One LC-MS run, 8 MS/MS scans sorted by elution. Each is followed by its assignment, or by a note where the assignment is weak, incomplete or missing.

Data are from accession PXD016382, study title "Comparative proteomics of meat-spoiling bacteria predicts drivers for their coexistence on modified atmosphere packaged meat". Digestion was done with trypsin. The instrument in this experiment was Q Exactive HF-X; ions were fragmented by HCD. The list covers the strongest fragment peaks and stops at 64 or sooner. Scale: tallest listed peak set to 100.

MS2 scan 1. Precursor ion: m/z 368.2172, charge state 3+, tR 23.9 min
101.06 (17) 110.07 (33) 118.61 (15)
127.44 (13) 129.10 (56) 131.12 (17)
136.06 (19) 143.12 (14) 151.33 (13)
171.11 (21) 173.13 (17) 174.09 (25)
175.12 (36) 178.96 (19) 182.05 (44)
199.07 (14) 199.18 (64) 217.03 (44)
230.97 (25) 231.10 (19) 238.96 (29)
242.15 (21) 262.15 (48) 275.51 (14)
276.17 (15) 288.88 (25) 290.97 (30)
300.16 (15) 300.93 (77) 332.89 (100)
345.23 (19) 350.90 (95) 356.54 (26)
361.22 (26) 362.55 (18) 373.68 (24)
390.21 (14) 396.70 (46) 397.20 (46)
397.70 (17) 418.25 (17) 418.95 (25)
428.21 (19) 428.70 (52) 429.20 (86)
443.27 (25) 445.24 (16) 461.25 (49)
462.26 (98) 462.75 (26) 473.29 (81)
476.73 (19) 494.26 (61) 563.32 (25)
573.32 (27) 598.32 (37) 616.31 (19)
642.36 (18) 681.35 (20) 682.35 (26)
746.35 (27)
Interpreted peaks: 175.12 y1, 262.15 y2, 361.22 y3, 443.27 b5, 445.24 y4-17, 563.32 y5, 642.36 y6-18
Peptide matches:
#1 KAGVSPTTVSR [very likely, 90%]
PTMs: none
Formula: C46H83N15O16
Share of listed intensity explained: 10%
Measured neutral mass: 1101.630 Da
Residues the ladder does not order: K1-S5

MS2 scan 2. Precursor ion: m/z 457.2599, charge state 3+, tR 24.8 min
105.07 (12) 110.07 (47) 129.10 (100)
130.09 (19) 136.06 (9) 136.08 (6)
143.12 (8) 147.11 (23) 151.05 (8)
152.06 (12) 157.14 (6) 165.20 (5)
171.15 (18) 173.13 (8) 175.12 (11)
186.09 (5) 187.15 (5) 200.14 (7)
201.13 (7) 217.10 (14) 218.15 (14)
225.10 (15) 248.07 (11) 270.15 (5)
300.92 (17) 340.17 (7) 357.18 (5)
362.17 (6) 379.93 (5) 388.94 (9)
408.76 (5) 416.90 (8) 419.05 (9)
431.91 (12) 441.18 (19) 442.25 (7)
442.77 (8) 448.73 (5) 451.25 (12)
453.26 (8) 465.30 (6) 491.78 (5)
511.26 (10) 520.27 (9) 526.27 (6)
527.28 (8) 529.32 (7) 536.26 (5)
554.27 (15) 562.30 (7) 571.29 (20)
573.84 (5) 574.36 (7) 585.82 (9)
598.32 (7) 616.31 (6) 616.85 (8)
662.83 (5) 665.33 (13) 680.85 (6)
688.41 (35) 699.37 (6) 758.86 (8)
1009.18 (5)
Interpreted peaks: 110.07 Imm-H, 129.10 y1-18, 130.09 y1-17, 147.11 y1, 186.09 internal GGA, 200.14 y2-18, 201.13 y2-17, 218.15 y2, 225.10 b2, 408.76 y9^2, 441.18 b4, 451.25 p-18^3, 465.30 y10^2, 511.26 b11-18^2, 520.27 b11^2, 526.27 a5, 554.27 b5, 574.36 y6, 616.85 y13^2, 688.41 y8
Peptide matches:
#1 HSSELKGGAATIAK [near certain, 99%]
PTMs: none
Formula: C58H100N18O20
Share of listed intensity explained: 50%
Measured neutral mass: 1368.758 Da
Residues the ladder does not order: S3-E4, A9-T11

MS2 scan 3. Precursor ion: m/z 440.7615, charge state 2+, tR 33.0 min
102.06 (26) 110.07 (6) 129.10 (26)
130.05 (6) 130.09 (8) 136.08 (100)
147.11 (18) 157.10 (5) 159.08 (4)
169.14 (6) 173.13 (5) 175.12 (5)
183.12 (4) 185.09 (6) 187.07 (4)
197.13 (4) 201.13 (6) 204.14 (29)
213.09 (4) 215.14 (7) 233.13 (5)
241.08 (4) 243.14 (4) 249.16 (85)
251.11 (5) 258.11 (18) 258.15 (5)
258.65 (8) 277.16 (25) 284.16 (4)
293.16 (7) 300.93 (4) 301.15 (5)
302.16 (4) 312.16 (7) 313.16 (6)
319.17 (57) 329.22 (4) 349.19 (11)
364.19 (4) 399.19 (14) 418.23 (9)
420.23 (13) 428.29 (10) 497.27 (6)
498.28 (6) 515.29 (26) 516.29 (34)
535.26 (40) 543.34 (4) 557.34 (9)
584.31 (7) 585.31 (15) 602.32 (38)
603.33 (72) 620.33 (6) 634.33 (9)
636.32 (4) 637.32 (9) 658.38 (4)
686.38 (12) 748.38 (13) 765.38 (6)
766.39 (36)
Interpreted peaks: none made
Peptide matches: not identified
Measured neutral mass: 879.508 Da

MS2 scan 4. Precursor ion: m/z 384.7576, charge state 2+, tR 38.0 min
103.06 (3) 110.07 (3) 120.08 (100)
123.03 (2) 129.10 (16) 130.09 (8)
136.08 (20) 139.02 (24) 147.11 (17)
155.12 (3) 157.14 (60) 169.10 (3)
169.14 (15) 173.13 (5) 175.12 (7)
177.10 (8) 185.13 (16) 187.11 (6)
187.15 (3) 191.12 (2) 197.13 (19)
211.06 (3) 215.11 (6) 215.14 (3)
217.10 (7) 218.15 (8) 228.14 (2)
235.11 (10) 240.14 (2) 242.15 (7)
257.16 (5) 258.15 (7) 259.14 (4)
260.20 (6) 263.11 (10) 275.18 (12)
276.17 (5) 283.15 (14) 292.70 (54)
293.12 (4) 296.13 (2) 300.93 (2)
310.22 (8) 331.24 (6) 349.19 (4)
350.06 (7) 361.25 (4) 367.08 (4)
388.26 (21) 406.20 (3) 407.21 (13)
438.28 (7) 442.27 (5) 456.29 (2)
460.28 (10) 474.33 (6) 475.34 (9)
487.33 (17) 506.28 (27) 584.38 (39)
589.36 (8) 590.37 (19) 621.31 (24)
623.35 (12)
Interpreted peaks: 129.10 y1-18, 130.09 y1-17, 147.11 y1, 157.14 a2, 185.13 b2, 257.16 y2-18, 258.15 y2-17, 275.18 y2, 292.70 y5^2, 310.22 internal LPV, 388.26 y3, 438.28 internal PVIQ, 487.33 y4, 584.38 y5
Peptide matches:
#1 ALPVIQK [very likely, 90%]
PTMs: none
Formula: C36H65N9O9
Share of listed intensity explained: 37%
Measured neutral mass: 767.501 Da
Residues the ladder does not order: A1-L2

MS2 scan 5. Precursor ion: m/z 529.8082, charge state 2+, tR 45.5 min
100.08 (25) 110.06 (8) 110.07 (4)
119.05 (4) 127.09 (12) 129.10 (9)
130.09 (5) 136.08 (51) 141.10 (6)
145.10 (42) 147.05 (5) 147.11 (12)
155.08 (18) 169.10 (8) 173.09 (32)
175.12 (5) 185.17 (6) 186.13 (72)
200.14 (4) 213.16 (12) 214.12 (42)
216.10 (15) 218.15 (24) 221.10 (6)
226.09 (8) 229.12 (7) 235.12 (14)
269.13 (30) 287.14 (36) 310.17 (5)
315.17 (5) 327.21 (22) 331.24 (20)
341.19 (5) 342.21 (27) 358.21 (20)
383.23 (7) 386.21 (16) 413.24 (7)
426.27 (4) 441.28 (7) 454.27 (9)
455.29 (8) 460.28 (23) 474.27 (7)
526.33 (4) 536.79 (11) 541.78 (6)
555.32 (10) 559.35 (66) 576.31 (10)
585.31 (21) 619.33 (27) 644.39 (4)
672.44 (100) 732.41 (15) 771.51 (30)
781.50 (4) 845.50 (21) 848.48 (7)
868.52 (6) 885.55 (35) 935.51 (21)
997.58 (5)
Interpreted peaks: 136.08 Imm-Y, 175.12 y1, 186.13 a2, 214.12 b2, 310.17 y5^2, 327.21 b3, 619.33 y5, 732.41 y6, 845.50 y7
Peptide matches:
#1 NVILPYSPR [toss-up, 50%]
Measured neutral mass: 1057.602 Da
Further peaks fit a co-eluting peptide: ATNVIVEIAK [z=2] - 147.11 y1, 173.09 b2, 218.15 y2, 287.14 b3, 331.24 y3, 386.21 b4, 460.28 y4, 559.35 y5, 672.44 y6, 771.51 y7, 885.55 y8

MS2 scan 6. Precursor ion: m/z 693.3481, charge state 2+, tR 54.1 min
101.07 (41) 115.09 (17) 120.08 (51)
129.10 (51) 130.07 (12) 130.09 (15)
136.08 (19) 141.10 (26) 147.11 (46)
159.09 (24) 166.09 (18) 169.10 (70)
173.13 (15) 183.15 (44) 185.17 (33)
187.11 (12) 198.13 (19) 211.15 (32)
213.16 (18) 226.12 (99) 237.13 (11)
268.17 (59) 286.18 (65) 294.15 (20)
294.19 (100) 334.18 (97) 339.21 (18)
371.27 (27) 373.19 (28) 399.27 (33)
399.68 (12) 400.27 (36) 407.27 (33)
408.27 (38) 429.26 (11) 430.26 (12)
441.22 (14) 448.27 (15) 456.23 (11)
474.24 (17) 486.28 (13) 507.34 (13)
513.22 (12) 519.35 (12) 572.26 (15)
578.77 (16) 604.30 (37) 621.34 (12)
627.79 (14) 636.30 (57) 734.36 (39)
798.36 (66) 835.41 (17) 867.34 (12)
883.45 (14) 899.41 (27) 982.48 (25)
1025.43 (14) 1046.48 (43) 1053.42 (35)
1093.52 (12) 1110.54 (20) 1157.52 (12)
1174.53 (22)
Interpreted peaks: none made
Peptide matches: not identified
Measured neutral mass: 1384.682 Da

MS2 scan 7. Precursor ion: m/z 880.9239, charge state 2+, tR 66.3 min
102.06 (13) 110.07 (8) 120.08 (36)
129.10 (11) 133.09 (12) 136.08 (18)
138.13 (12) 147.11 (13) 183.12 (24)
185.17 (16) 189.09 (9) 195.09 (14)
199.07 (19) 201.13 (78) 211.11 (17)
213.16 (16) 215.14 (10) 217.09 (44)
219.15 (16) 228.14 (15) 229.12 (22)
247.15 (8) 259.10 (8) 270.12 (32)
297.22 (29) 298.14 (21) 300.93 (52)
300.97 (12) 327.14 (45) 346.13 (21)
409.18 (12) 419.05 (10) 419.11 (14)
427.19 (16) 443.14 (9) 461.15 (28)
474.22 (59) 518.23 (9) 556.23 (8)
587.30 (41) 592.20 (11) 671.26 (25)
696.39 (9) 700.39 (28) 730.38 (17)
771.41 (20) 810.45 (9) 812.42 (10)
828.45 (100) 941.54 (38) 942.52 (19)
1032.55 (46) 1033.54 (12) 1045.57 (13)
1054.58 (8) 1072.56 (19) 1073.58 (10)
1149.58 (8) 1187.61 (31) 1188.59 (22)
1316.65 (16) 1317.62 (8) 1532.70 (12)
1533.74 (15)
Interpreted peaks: none made
Peptide matches: not identified
Measured neutral mass: 1759.833 Da

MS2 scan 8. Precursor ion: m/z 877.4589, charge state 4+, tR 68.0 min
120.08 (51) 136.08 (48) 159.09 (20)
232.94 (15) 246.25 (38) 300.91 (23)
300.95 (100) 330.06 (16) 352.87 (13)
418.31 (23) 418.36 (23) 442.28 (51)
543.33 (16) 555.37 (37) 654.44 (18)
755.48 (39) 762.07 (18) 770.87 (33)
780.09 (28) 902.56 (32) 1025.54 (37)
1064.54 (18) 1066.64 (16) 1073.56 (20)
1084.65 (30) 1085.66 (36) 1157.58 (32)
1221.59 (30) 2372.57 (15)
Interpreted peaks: 120.08 Imm-F, 136.08 Imm-Y, 159.09 Imm-W, 442.28 y4, 555.37 y5, 654.44 y6, 755.48 y7, 902.56 y8, 1064.54 b19^2, 1157.58 b20^2, 1221.59 b21^2
Peptide matches:
#1 ESDMILRDEIANAGLDRDIWQYFTVLPGIR [very likely, 90%]
PTMs: none
Formula: C156H244N42O48S
Share of listed intensity explained: 43%
Measured neutral mass: 3505.806 Da
Residues the ladder does not order: E1-I19, P27-R30